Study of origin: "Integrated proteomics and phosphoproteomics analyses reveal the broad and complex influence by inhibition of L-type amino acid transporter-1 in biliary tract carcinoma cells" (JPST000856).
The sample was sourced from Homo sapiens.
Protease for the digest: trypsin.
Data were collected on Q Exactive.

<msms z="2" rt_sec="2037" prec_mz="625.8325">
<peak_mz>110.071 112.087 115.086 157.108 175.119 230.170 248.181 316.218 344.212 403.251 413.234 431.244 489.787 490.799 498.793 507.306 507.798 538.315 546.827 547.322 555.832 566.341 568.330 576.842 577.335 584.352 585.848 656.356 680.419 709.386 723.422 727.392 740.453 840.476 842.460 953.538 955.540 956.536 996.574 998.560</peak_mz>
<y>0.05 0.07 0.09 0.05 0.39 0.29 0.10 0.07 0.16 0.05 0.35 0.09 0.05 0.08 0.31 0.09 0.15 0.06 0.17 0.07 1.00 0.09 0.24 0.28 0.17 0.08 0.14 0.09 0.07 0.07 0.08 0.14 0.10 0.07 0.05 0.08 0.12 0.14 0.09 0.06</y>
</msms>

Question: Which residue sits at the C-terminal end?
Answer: Arginine, symbol R.

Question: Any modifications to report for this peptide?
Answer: Yes, a TMT 6/10/11-plex tag on the N-terminus and phosphorylation on S2.

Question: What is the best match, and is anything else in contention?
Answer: [TMT6plex]-NS[Phospho]PQALRR (prob. 99%)

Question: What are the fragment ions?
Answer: 112.087 imm. R-17, 157.108 y1-18, 175.119 y1, 230.170 cleaved tag, 316.218 a1, 344.212 b1, 413.234 b2-98, 489.787 b7-98^2, 566.341 int PQALR, 576.842 p-98^2, 709.386 b5-98, 723.422 y6-17, 740.453 y6

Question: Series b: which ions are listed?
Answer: b1.

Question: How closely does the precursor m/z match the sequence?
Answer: The theoretical value, m/z 625.8320, yields a relative error of +0.7 ppm.

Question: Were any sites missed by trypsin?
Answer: The number of missed sites is 1: after R7.